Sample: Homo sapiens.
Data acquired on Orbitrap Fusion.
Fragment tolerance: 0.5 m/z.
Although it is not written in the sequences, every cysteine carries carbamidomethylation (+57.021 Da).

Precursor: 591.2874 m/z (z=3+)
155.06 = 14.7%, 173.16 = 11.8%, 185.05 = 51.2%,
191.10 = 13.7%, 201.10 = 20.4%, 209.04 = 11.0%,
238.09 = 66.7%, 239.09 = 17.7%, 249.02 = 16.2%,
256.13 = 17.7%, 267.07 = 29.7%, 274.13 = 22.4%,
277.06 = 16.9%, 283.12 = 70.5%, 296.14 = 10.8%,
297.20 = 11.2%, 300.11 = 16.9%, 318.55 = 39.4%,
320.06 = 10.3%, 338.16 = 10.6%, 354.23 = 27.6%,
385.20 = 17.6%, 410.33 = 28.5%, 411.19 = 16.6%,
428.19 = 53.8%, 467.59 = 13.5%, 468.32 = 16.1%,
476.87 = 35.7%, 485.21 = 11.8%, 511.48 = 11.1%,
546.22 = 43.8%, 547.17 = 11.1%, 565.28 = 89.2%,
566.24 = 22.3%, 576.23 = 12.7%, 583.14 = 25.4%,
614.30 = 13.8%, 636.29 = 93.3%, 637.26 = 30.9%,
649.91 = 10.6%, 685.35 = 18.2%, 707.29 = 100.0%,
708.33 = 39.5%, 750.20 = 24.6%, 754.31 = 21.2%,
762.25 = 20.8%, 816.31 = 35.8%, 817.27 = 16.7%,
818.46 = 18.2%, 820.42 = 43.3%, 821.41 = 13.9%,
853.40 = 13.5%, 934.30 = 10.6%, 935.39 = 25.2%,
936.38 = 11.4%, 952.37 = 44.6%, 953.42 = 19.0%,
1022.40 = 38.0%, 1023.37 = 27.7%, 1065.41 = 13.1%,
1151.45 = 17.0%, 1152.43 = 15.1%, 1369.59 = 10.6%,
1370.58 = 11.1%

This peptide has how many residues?
15 residues long.

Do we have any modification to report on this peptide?
Yes. Modification entry: a heavy SILAC label on K1 and a heavy SILAC label on R15.

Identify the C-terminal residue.
Arginine, R.

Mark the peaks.
185.05	y(1)
300.11	y(2)
428.19	y(3)
565.28	y(4)
636.29	y(5)
707.29	y(6)
354.23	y(6)^2
820.42	y(7)
935.39	y(8)
468.32	y(8)^2
1022.40	y(9)
1151.45	y(10)
576.23	y(10)^2
649.91	y(11)^2
1369.59	y(12)
685.35	y(12)^2
818.46	y(14)^2
546.22	y(14)^3
274.13	b(2)
238.09	b(4)^2
952.37	b(8)
476.87	b(8)^2
1065.41	b(9)
256.13	b(2)-H2O
385.20	b(3)-H2O
283.12	y(4)^2 or y(2)-NH3
318.55	y(5)^2 or b(8)^3
750.20	b(6) or y(13)^2
566.24	y(4) isotope
637.26	y(5) isotope
708.33	y(6) isotope
821.41	y(7) isotope
936.38	y(8) isotope
953.42	b(8) isotope
1023.37	y(9) isotope
1152.43	y(10) isotope
1370.58	y(12) isotope

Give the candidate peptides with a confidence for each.
K(+8)HEAFESDLAAHQDR(+10)
How sure: 0.99
Alternative assignments: none

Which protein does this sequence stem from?
Alpha-actinin-1 (ACTN1, P12814), residues 436 to 450 (shared; other genes: 2).

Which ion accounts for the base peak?
m/z 707.29 corresponds to y(6), i.e. the last 6 residues (AAHQDR), charge 1+.

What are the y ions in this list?
y1, y2, y3, y4, y5, y6, y7, y8, y9, y10, y11, y12 and y14.

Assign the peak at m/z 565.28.
The annotation at m/z 565.28 is y(4), which stands for the last 4 residues (HQDR), charge 1+.